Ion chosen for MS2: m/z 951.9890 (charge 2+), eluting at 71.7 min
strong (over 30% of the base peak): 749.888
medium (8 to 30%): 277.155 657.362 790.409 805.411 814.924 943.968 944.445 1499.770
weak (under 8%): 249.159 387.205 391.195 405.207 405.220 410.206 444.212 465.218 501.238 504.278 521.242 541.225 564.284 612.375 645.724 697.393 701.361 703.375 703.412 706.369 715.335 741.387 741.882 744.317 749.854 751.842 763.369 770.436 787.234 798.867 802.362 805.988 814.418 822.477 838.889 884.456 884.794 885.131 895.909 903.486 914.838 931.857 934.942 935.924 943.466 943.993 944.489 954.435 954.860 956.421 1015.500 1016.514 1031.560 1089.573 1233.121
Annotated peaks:
391.195 → y3
504.278 → y4
703.375 → y6
790.409 → y7
903.486 → y8
1089.573 → y9
701.361 → y12^2
749.888 → y13^2
277.155 → b2
814.418 → b7
805.411 → y14-NH3^2
387.205 → b3-H2O
249.159 → a2
943.466 → precursor-NH3^2
410.206 → PPNT internal
Candidate: YLQPPNTWISAQLESR (prob. 99%)
Modifications: none
Formula: C86H131N23O26
Intensity explained: 48%
Backbone bonds with an ion: 9 of 15
Source protein: 60S ribosomal export protein NMD3 (EDS130_LOCUS14953, A0A814L702)
Residues: 63-78
Precursor neutral mass: 1901.963 Da
Stretches of unproven order: Y1-L2, P5-T7, A11-Q12, E14-R16

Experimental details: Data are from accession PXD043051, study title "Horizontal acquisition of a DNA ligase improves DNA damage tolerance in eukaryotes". This sample is of Adineta vaga origin. Sample conditions: material: whole animal soluble protein extract. The enzyme used for digestion was trypsin. Spectra were acquired on timsTOF Pro.